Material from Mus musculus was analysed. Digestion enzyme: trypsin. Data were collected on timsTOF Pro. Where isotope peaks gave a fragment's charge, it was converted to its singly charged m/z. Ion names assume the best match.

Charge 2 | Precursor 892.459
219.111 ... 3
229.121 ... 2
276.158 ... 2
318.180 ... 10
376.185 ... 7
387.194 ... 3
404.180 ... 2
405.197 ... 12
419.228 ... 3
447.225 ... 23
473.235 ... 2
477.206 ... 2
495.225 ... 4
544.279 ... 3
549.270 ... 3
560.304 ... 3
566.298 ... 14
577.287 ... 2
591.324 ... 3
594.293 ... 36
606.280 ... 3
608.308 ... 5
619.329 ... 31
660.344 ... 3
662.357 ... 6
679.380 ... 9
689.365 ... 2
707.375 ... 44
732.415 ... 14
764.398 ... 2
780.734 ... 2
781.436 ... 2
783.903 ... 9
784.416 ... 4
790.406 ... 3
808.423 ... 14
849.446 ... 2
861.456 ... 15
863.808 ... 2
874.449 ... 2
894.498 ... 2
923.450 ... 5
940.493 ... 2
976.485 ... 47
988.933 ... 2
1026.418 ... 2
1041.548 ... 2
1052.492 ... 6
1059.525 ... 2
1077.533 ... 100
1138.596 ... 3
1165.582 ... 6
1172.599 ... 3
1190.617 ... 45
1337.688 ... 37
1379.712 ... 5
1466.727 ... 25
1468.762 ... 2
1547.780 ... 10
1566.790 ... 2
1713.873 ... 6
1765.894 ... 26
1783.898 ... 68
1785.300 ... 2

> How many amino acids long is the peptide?
14 amino acid residues.

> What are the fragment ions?
276.158 [y2], 405.197 [y3], 619.329 [y4], 732.415 [y5], 861.456 [y6], 976.485 [y7], 1077.533 [y8], 1190.617 [y9], 1337.688 [y10], 1466.727 [y11], 219.111 [b2], 318.180 [b3], 447.225 [b4], 594.293 [b5], 707.375 [b6], 808.423 [b7], 923.450 [b8], 1052.492 [b9], 1165.582 [b10], 1379.712 [b11], 1059.525 [y8-H2O], 1172.599 [y9-H2O], 660.344 [y10-H2O(2+)], 1547.780 [y12-H2O], 689.365 [b6-H2O], 790.406 [b7-H2O], 419.228 [a4], 566.298 [a5], 679.380 [a6], 1783.898 [precursor], 229.121 [int VE], 376.185 [int FVE]

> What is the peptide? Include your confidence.
1. AFVEFLTDEIK[+86.0368]EEK - strong

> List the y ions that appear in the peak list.
y2, y3, y4, y5, y6, y7, y8, y9, y10 and y11.